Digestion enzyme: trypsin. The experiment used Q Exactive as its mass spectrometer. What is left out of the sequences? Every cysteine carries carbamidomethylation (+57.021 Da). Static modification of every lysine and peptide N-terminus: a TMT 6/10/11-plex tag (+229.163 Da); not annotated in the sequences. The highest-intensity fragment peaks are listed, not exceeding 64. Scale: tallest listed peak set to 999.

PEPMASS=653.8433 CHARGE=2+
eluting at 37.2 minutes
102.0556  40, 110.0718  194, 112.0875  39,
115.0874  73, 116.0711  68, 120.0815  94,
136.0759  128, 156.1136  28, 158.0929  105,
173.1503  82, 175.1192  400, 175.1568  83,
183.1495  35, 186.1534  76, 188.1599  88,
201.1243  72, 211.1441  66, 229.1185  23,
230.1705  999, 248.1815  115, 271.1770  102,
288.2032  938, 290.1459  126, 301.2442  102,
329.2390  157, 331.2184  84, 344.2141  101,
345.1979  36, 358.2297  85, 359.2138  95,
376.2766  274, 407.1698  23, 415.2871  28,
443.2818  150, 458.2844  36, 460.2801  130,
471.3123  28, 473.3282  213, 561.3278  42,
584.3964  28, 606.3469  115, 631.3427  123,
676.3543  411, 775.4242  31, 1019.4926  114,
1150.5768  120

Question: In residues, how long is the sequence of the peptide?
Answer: 9 residues long.

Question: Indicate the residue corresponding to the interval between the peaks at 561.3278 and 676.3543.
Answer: A difference of 115.0265 is observed; it matches aspartate (D), residue mass 115.0269.

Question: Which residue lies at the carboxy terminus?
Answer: It is arginine (R).

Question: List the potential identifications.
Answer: VMTDVEDLR - very strong, 99%

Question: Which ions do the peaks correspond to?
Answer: 175.1192 y(1), 288.2032 y(2), 631.3427 y(5), 329.2390 b(1), 460.2801 b(2), 561.3278 b(3), 676.3543 b(4), 775.4242 b(5), 1019.4926 b(7), 158.0929 y(1)-NH3, 271.1770 y(2)-NH3, 301.2442 a(1), 201.1243 internal VE-CO, 229.1185 internal VE, 102.0556 Imm-E, 112.0875 Imm-R-NH3, 230.1705 intact tag

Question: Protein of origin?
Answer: Apolipoprotein A-Ia (apoa1a, O42363), residues 106 to 114.

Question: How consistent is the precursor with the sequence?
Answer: Using the theoretical m/z of 653.8473, one obtains an error of -6.2 ppm.

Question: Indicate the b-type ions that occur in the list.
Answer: b1, b2, b3, b4, b5 and b7.

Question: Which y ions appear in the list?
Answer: y1, y2 and y5.